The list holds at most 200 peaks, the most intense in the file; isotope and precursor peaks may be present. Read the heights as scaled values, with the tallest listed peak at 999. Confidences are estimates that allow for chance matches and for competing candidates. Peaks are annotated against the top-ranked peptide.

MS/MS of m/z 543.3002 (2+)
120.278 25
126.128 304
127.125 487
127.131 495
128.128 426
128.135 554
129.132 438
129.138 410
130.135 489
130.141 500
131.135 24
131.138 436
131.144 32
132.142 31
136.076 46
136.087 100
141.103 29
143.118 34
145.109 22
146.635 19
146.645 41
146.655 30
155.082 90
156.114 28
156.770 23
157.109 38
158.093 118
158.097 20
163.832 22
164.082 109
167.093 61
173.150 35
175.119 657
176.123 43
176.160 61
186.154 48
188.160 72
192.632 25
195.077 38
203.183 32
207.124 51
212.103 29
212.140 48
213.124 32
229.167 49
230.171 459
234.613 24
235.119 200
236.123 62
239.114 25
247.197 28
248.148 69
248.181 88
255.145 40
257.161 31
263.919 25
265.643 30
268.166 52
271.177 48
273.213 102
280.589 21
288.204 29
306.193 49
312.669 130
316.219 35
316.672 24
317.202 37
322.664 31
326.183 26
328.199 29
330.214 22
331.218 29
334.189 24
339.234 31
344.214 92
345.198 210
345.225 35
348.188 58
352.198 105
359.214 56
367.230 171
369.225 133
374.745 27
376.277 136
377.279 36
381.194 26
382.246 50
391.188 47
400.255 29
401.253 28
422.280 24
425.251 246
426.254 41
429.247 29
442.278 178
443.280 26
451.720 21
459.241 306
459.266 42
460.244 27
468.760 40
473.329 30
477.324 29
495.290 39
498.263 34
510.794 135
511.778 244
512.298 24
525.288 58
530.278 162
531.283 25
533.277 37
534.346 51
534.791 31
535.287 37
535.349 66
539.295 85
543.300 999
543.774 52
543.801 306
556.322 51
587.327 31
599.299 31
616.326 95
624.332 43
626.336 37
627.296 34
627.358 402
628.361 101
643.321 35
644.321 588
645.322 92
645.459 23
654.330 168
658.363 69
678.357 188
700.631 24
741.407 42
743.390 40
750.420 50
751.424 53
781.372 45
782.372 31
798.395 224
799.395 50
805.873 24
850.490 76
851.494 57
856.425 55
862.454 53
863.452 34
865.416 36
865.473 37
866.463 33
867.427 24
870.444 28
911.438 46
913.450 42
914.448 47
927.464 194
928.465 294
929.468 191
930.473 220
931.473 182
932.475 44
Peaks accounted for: 126.128 reporter ion | 127.125 reporter ion | 127.131 reporter ion | 128.128 reporter ion | 128.135 reporter ion | 129.132 reporter ion | 129.138 reporter ion | 130.135 reporter ion | 130.141 reporter ion | 131.135 reporter ion | 131.138 reporter ion | 131.144 reporter ion | 132.142 reporter ion 13C | 157.109 y1-H2O | 158.093 y1-NH3 | 175.119 y1 | 176.123 y1 13C | 230.171 tag ion | 268.166 int. PGI | 271.177 y2-NH3 | 288.204 y2 | 316.219 a1 | 328.199 y3-NH3 | 344.214 b1 | 345.225 y3 | 425.251 y4-NH3 | 426.254 y4-NH3 13C | 442.278 y4 | 443.280 y4 13C | 459.241 b2 | 460.244 b2 13C | 530.278 b3 | 531.283 b3 13C | 534.791 precursor-NH3++ | 539.295 y5-NH3 | 543.300 precursor++ | 543.801 precursor++ 13C | 556.322 y5 | 616.326 a4 | 627.296 b4-NH3 | 627.358 y6 | 628.361 y6 13C | 644.321 b4 | 645.322 b4 13C | 781.372 b6-NH3 | 782.372 b6-NH3 13C | 798.395 b6 | 799.395 b6 13C
Candidates:
1. [TMT6plex]-NDANPGIR, probability 99%
Modifications: a TMT 6/10/11-plex tag on the N-terminus
Mass error: +2.8 ppm
Matched intensity: 60%
Bonds covered: 7 of 7
Protein match: Serine/threonine-protein phosphatase 6 regulatory ankyrin repeat subunit A (Ankrd28, Q505D1)
Protein's organism: Mus musculus

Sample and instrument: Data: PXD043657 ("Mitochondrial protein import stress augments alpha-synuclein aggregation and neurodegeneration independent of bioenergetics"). The specimen is from Mus musculus. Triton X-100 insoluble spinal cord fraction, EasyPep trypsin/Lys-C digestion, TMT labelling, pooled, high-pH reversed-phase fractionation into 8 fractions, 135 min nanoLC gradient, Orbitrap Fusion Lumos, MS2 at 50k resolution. Digestion of the proteins employed trypsin. The experiment used Orbitrap Fusion Lumos as its mass spectrometer.